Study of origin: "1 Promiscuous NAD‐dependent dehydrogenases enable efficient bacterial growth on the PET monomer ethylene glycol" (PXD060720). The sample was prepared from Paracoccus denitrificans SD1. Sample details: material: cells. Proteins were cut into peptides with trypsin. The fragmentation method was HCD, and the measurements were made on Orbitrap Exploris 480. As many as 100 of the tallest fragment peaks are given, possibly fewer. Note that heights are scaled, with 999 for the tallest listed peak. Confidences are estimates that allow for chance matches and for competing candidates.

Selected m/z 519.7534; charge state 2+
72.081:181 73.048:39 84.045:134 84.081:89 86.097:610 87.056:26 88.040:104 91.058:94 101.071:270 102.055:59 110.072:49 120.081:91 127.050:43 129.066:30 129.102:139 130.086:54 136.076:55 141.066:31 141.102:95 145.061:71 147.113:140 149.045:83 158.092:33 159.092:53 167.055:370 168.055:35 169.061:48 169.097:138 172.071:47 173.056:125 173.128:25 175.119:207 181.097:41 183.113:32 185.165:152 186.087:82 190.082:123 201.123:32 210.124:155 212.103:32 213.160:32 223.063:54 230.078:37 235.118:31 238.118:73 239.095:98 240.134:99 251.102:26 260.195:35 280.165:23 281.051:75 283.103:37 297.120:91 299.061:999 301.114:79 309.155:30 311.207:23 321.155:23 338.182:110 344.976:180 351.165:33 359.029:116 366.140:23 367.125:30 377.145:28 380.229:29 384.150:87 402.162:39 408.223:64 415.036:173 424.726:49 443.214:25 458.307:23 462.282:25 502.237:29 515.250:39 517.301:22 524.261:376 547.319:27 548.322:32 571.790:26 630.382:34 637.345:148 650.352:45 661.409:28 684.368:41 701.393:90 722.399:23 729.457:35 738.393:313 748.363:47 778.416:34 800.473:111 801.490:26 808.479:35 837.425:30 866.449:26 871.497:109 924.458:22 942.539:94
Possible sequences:
- DGQTIWYR (99%)
PTMs: none; Calculated mass: 1037.4930 Da; Bonds covered: 6 of 7; Protein: Transcriptional regulator, ArsR family (Pden_4701, A1BB68); Species: Paracoccus denitrificans; Order taken from the database: D1-G2
Annotation:
* 84.045 = imm(Q-NH3)
* 86.097 = imm(L/I)
* 88.040 = a1
* 101.071 = imm(Q)
* 136.076 = imm(Y)
* 145.061 = a2
* 158.092 = y1-NH3
* 159.092 = imm(W)
* 173.056 = b2
* 175.119 = y1
* 283.103 = b3-H2O
* 301.114 = b3
* 321.155 = y2-NH3
* 338.182 = y2
* 384.150 = b4-H2O
* 402.162 = b4
* 424.726 = y6-H2O^2
* 515.250 = b5
* 524.261 = y3
* 637.345 = y4
* 738.393 = y5
* 866.449 = y6